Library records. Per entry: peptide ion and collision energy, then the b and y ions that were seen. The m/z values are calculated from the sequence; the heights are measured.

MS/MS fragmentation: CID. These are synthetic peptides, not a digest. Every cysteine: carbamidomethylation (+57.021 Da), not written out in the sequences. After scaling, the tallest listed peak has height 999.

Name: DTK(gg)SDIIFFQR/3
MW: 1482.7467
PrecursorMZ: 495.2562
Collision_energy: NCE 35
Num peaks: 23
175.119 20 y1
217.082 30 b2
225.627 20 y3^2
299.161 480 y4^2
303.178 120 y2
355.703 200 y5^2
387.685 100 b6^2
412.245 30 y6^2
444.227 490 b7^2
450.246 500 y3
459.220 30 b3
469.758 20 y7^2
513.274 20 y8^2
517.761 330 b8^2
591.295 30 b9^2
597.314 999 y4
634.343 80 y9^2
655.325 40 b10^2
661.279 30 b5
710.398 90 y5
774.363 420 b6
887.447 180 b7
1034.515 10 b8

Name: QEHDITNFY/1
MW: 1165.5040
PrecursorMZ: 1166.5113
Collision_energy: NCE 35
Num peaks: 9
395.167 14 b3
510.194 55 b4
623.278 205 b5
657.324 27 y5
724.326 123 b6
772.351 14 y6
838.369 150 b7
909.410 520 y7
985.437 999 b8

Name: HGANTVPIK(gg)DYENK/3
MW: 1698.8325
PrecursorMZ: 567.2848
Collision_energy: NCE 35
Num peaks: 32
190.587 20 b4^2
195.088 20 b2
261.156 110 y2
266.125 10 b3
277.134 30 y4^2
290.646 110 b6^2
334.648 20 y5^2
339.172 70 b7^2
380.168 50 b4
390.198 50 y3
395.714 30 b8^2
455.717 160 y6^2
481.215 470 b5
512.259 50 y7^2
516.783 90 b9^2
553.262 220 y4
560.785 999 y8^2
580.284 689 b6
610.320 70 y9^2
655.828 60 b11^2
660.843 30 y10^2
668.289 150 y5
677.337 70 b7
717.865 50 y11^2
720.349 190 b12^2
753.383 20 y12^2
777.371 130 b13^2
781.894 60 y13^2
790.421 60 b8
910.427 70 y6
1023.511 30 y7
1120.563 410 y8

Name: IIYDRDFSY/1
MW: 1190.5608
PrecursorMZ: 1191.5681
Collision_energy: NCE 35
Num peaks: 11
390.239 10 b3
505.266 30 b4
531.209 30 y4
661.367 170 b5
687.310 999 y5
776.394 470 b6
802.337 80 y6
923.462 110 b7
965.400 90 y7
1010.494 240 b8
1078.484 30 y8